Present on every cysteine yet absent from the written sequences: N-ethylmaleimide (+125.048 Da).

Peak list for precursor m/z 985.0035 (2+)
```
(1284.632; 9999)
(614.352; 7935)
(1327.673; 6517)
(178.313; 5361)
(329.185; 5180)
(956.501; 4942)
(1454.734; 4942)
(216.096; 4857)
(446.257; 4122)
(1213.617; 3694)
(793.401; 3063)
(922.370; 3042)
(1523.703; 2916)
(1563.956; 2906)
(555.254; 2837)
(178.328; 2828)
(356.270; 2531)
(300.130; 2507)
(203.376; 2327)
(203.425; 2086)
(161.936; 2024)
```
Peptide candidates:
1) SQLWGIAQEAAAEPAPTTK, high, 90%
Modifications: none; Theoretical neutral mass: 1967.9953 Da; Bond coverage: 8 of 18; Order taken from the database: S1-Q2, G5-I6, Q8-E9, A10-E13, P14-A15, P16-K19
Peak annotations: 446.257 (y4), 614.352 (y6), 956.501 (y10), 1213.617 (y12), 1284.632 (y13), 1454.734 (y15), 216.096 (b2), 329.185 (b3), 555.254 (b5-NH3)

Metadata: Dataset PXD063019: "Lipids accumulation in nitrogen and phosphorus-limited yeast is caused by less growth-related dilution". Species listed for the study: Yarrowia lipolytica and Rhodotorula toruloides. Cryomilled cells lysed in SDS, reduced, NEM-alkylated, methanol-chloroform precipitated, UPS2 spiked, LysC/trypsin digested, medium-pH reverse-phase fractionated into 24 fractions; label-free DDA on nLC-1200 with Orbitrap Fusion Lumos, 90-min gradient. Sample conditions: strain: IFO0880; material: cells; method: label-free data-dependent acquisition, Orbitrap Fusion Lumos. The proteins underwent trypsin digestion. Fragmentation technique: HCD.